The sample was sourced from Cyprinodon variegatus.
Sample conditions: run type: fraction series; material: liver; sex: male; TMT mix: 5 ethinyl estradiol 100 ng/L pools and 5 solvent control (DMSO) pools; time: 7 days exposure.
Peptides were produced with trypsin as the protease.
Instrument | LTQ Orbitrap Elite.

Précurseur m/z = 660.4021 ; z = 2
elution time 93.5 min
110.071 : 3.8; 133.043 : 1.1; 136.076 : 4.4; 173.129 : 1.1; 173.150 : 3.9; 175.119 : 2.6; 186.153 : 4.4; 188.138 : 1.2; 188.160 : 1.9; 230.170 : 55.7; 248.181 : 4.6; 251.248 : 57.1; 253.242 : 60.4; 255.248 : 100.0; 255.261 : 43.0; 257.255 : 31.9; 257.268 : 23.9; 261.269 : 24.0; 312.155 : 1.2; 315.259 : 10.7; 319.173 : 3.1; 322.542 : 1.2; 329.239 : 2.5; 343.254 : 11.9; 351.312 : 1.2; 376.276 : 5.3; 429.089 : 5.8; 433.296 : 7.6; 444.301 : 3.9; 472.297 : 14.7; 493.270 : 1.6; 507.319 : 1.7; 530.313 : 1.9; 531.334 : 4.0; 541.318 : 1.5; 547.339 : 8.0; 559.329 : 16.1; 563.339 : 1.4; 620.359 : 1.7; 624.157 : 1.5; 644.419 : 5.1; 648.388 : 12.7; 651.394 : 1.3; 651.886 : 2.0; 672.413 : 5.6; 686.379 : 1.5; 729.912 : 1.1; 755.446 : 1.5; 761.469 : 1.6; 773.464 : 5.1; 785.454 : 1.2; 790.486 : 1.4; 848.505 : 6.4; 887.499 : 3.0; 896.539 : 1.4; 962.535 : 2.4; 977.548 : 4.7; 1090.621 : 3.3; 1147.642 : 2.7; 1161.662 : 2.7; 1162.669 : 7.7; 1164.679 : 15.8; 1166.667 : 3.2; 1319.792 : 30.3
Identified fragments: 376.276 y1, 433.296 y2, 547.339 y3, 648.388 y4, 761.469 y5, 848.505 y6, 977.548 y7, 343.254 b1, 472.297 b2, 559.329 b3, 672.413 b4, 773.464 b5, 887.499 b6, 530.313 y3-NH3, 541.318 b3-H2O, 755.446 b5-H2O, 315.259 a1, 444.301 a2, 531.334 a3, 644.419 a4, 651.394 p-H2O++, 651.886 p-NH3++, 1319.792 p, 230.170 tag ion
Interpretation: (tmt)-LESITNGK(tmt) (prob. 99%)
PTMs: a TMT 6/10/11-plex tag on the N-terminus and a TMT 6/10/11-plex tag on K8
Chemical formula: C52[13C]8H104N12[15N]2O18
Mass error: +2.6 ppm
Share of listed intensity explained: 34%
Backbone bonds with an ion: 7 of 7
Protein: Aldehyde dehydrogenase 9 family, member A1a, tandem duplicate 2 (A0A3Q2CWT6)
Protein positions: 105-112
Neutral mass: 1318.790 Da